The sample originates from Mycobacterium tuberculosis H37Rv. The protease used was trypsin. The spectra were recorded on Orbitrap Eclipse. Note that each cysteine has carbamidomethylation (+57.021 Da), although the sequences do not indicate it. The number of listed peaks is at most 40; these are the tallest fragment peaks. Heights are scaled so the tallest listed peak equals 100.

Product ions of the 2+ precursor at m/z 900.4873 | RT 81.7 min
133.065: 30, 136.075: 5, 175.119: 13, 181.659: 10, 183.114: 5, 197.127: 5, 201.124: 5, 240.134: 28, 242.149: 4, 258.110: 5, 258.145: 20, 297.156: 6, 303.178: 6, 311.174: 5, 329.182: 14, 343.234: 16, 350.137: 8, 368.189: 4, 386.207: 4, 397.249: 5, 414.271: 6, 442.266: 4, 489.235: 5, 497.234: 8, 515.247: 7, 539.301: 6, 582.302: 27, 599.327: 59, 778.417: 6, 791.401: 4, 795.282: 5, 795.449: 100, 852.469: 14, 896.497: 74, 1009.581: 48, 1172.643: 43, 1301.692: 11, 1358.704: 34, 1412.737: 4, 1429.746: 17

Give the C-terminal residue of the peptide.
That is arginine (R).

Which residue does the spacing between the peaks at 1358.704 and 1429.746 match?
The observed gap, 71.042, agrees with the residue mass of alanine (A), 71.037.

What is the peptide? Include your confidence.
LSGLAGEYITPVPAQQR
ID confidence: 99%

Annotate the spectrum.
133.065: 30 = ?, 136.075: 5 = immonium Y, 175.119: 13 = y1, 181.659: 10 = ?, 183.114: 5 = b2-H2O, 197.127: 5 = int. PV, 201.124: 5 = b2, 240.134: 28 = b3-H2O, 242.149: 4 = int. GLA, 258.110: 5 = int. AGE, 258.145: 20 = b3, 297.156: 6 = int. PAQ, 303.178: 6 = y2, 311.174: 5 = ?, 329.182: 14 = int. SGLA, 343.234: 16 = ?, 350.137: 8 = int. GEY, 368.189: 4 = ?, 386.207: 4 = ?, 397.249: 5 = ?, 414.271: 6 = a5, 442.266: 4 = b5, 489.235: 5 = ?, 497.234: 8 = ?, 515.247: 7 = ?, 539.301: 6 = ?, 582.302: 27 = y5-NH3, 599.327: 59 = y5, 778.417: 6 = y7-NH3, 791.401: 4 = b8, 795.282: 5 = ?, 795.449: 100 = y7, 852.469: 14 = ?, 896.497: 74 = y8, 1009.581: 48 = y9, 1172.643: 43 = y10, 1301.692: 11 = y11, 1358.704: 34 = y12, 1412.737: 4 = ?, 1429.746: 17 = y13

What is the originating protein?
Glucose-1-phosphate adenylyltransferase (glgC, P9WN43), residues 77 to 93.

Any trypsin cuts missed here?
It has none.

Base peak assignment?
At m/z 795.449: y7, corresponding to the last 7 residues (PVPAQQR), charge 1+.